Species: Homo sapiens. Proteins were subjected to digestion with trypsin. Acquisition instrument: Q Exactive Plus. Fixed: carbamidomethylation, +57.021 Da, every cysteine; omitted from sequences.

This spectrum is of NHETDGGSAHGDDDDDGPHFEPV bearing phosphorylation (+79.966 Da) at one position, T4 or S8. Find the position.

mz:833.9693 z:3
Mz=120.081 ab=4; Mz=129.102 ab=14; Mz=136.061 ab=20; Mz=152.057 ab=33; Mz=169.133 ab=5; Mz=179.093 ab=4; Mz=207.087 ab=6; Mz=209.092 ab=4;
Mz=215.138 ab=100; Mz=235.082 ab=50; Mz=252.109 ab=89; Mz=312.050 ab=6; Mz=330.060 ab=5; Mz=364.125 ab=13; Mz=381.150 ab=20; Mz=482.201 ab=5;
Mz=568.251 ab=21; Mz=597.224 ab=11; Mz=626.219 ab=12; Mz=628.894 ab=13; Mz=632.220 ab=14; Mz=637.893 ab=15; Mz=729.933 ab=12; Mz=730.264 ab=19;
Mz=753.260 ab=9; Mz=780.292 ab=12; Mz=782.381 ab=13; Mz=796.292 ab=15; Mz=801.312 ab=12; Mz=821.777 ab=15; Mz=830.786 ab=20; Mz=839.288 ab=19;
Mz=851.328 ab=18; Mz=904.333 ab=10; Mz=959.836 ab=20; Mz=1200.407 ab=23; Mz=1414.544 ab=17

The modification is placed on S8, which gives NHETDGGS[Phospho]AHGDDDDDGPHFEPV. The assignment to S8 agrees with b4 at 482.201 and b5 at 597.224, while the assignment to T4 does not.

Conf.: secure
Assigned peaks:
| m/z | ion |
|---|---|
| 120.08 | imm(F) |
| 215.14 | y2 |
| 235.08 | b2-NH3 |
| 252.11 | b2 |
| 364.13 | b3-NH3 |
| 381.15 | b3 |
| 482.20 | b4 |
| 597.22 | b5 |
| 753.26 | b15-H3PO4^2+ |
| 780.29 | b8-H3PO4 |
| 782.38 | y7 |
| 801.31 | precursor-H3PO4^3+ |
| 839.29 | b17-H3PO4^2+ |
| 851.33 | b9-H3PO4 |
| 1414.54 | y13 |